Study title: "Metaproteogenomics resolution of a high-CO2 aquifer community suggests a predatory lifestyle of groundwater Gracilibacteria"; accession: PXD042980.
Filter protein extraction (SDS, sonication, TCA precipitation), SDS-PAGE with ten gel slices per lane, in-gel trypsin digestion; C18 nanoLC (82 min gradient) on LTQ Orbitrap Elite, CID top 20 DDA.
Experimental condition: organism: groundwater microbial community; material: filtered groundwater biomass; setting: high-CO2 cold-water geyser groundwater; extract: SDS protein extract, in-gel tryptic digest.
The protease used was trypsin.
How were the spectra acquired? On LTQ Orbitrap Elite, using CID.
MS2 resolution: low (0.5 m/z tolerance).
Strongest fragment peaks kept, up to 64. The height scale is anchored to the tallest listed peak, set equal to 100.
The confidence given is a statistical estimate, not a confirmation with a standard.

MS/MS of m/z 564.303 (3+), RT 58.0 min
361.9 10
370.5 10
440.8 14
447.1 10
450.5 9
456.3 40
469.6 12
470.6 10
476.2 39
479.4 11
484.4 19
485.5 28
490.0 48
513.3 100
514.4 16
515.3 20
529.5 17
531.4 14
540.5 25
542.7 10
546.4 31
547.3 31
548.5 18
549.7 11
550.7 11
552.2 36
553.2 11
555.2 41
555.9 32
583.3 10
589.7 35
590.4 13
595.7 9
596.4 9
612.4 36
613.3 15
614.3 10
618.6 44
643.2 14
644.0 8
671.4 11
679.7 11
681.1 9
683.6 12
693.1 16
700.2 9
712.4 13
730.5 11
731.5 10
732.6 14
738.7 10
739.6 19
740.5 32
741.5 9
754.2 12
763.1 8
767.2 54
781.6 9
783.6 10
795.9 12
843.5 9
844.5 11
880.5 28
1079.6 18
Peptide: SPTFYGQVAQVGPLAR
Confidence: 99%
Close rivals: none
Calculated monoisotopic mass: 1689.8839 Da
Intensity explained: 39%
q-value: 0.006
Stretches of unproven order: S1-P2, T3-Y5, G6-V8, P13-R16
Assigned peaks: 513.3 (y5); 618.6 (b12++); 456.3 (y4); 476.2 (b9++); 612.4 (y6); 589.7 (b11++); 740.5 (y7); 880.5 (b8); 540.5 (b10++); 1079.6 (b10); 514.4 (y5 isotope); 613.3 (y6 isotope); 440.8 (b8++); 531.4 (b10-H2O++); 754.2 (y14++); 596.4 (b5); 741.5 (y7 isotope)